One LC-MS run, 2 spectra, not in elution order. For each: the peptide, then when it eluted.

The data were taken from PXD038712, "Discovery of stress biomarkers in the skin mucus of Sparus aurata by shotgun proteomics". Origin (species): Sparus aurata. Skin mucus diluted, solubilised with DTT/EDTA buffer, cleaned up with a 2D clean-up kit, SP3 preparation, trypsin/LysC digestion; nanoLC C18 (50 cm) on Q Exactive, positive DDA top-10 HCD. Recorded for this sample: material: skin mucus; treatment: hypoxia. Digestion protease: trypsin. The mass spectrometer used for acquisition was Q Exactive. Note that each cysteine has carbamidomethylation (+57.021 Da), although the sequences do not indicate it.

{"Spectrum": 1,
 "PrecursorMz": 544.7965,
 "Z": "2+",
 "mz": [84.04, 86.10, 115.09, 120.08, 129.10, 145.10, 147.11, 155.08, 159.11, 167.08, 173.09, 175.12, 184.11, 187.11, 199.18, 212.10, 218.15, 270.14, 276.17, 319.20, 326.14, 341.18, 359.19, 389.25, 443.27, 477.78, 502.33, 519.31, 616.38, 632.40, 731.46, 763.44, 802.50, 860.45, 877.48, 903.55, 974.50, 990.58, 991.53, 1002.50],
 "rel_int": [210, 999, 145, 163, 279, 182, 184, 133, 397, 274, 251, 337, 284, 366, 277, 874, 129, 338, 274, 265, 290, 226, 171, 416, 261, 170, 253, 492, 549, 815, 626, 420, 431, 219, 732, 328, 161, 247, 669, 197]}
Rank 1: PNNFNIITR (0.99)
Ions assigned: 86.10 [imm L/I]; 120.08 [imm F]; 175.12 [y1]; 184.11 [a2]; 212.10 [b2]; 276.17 [y2]; 326.14 [b3]; 389.25 [y3]; 502.33 [y4]; 616.38 [y5]; 763.44 [y6]; 860.45 [y7-17]; 877.48 [y7]; 974.50 [y8-17]; 991.53 [y8]
Eluted at 61.8 min

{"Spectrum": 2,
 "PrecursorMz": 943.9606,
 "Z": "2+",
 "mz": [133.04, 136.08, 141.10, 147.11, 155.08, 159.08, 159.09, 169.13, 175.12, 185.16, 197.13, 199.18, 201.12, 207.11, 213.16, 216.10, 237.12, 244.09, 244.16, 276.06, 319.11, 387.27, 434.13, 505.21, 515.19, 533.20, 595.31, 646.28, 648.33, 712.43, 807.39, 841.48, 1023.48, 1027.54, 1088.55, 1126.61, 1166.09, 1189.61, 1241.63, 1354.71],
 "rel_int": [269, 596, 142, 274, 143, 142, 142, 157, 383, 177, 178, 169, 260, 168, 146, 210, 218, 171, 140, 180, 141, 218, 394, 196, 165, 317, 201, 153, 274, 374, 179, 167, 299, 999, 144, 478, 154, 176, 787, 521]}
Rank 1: TGCDVIDVGEEPLDVLR (0.99)
Ions assigned: 133.04 [imm C(cam)]; 159.08 [b2]; 175.12 [y1]; 185.16 [int VI-28]; 213.16 [int VI]; 276.06 [int CD]; 319.11 [b3]; 387.27 [y3]; 434.13 [b4]; 505.21 [a5]; 515.19 [b5-18]; 533.20 [b5]; 646.28 [b6]; 712.43 [y6]; 841.48 [y7]; 1027.54 [y9]; 1126.61 [y10]; 1241.63 [y11]; 1354.71 [y12]
Eluted at 132.0 min